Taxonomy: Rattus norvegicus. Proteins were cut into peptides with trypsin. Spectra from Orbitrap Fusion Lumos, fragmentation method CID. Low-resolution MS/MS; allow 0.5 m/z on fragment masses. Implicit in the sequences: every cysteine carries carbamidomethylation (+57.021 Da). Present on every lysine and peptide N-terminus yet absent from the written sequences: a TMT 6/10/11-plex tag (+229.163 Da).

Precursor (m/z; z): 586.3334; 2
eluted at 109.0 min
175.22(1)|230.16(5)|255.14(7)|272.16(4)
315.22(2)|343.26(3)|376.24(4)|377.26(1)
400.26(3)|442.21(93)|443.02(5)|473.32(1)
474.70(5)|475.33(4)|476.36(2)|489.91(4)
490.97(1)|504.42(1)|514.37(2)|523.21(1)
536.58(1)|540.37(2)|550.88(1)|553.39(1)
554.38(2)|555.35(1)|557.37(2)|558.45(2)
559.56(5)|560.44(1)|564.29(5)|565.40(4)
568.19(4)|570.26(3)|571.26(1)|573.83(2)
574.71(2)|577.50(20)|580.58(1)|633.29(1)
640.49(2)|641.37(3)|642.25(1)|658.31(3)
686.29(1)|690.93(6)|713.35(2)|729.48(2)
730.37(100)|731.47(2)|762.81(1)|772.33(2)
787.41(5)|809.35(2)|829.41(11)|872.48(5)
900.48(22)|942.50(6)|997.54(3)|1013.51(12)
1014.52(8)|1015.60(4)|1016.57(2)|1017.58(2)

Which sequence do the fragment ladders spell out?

With m/z 586.3334 and charge 2+, the precursor has a neutral mass of 1170.652 Da.

y series (read from the C-terminus; start 19.018, water plus a proton):
y2 272.16: +253.14 = a gap that fits P + R (order open)
y4 442.21: +170.05 = a gap that fits A + V, or G + L/I (order open)
y6 658.31: +216.10 = a gap that fits D + T, or E + S (order open)
y7 772.33: +114.02 = N
y8 829.41: +57.08 = G
Subtract the last y ion from the whole peptide (MH+): 342.25 = L/I with the terminal +229.16

Here is the b series, read from the N-terminus and starting from a proton (1.007):
b1 343.26: +342.25 = L/I with the terminal +229.16
b2 400.26: +57.00 = G
b? 730.37: +330.11 = a stretch that the mass alone does not identify
b? 787.41: +57.04 = G
b? 900.48: +113.07 = L/I
b? 997.54: +97.06 = P
Mass difference, last b ion to MH+ minus H2O: 156.11 = R

That gives LGN<gap 216.10>GLPR; these steps do not settle the rest. I and L are not distinguished.

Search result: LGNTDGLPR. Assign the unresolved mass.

TD accounts for the 216.10 gap (calc. 216.075).
The peptide's calculated mass is 1170.656 Da.

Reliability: high
Peak annotations: 730.37 b(5) | 442.21 y(4) | 900.48 b(7) | 577.50 precursor-H2O^2 | 829.41 y(8) | 255.14 y(2)-NH3 | 872.48 a(7) | 787.41 b(6) | 443.02 y(4) isotope | 272.16 y(2) | 641.37 y(6)-NH3 | 343.26 b(1) | 997.54 b(8) | 658.31 y(6) | 400.26 b(2) | 315.22 a(1) | 772.33 y(7) | 731.47 b(5) isotope | 642.25 y(6)-NH3 isotope